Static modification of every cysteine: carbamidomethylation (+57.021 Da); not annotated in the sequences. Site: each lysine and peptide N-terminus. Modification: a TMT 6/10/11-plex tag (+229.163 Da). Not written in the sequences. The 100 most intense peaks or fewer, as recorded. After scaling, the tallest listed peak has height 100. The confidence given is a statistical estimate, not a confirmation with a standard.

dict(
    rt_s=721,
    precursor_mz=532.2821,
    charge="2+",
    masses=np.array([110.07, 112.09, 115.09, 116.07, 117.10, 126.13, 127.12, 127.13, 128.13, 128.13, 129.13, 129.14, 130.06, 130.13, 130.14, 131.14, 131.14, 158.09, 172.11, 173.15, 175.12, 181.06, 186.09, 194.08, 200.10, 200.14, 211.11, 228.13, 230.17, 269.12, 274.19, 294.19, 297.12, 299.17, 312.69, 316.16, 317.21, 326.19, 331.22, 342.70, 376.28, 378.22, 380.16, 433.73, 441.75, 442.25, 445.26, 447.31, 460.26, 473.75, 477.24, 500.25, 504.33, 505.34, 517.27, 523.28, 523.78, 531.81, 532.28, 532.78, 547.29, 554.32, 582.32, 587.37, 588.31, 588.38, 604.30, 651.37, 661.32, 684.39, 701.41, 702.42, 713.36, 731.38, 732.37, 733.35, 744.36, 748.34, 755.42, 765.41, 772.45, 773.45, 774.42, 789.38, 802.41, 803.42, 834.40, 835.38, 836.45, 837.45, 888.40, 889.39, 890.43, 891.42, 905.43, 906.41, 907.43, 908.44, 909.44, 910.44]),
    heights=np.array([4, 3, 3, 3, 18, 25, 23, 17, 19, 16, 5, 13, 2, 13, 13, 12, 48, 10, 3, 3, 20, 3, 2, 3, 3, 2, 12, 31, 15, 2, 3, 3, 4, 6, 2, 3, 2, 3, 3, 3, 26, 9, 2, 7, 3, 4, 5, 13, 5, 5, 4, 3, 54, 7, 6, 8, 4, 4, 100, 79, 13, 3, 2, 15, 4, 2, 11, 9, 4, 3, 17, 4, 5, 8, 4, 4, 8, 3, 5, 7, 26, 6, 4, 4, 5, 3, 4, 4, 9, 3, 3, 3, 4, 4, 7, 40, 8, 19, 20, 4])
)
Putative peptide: TESPSASR (confidence 0.99)
Modified residues: only the fixed ones
Elemental formula: C40[13C]4H75N12[15N]O17
Share of listed intensity explained: 43%
Observed mass: 1062.550 Da
Residues whose order the peaks leave open: P4-S5
Fragment ions: R-NH3 immonium at 112.09; tag reporter at 126.13; tag reporter at 127.12; tag reporter at 127.13; tag reporter at 128.13; tag reporter at 128.13; tag reporter at 129.13; tag reporter at 129.14; tag reporter at 130.13; tag reporter at 130.14; tag reporter at 131.14; tag reporter at 131.14; y1-NH3 at 158.09; y1 at 175.12; intact tag at 230.17; y3-NH3 at 316.16; b1 at 331.22; b2-H2O at 442.25; b2 at 460.26; y5-NH3 at 500.25; y5 at 517.27; precursor-H2O 2+ at 523.28; precursor-H2O 2+ isotope at 523.78; precursor 2+ at 532.28; b3 at 547.29; y6 at 604.30; b5-H2O at 713.36; b5 at 731.38; y7 at 733.35; a6 at 774.42; b6 at 802.41; b6 isotope at 803.42

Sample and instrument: Origin (species): Mus musculus. Sample details: strain: C57BL/6N; sex: male and female mixed in TMT set. The peptides come from proteins digested with trypsin. The fragmentation method was HCD, and the measurements were made on Orbitrap Exploris 240.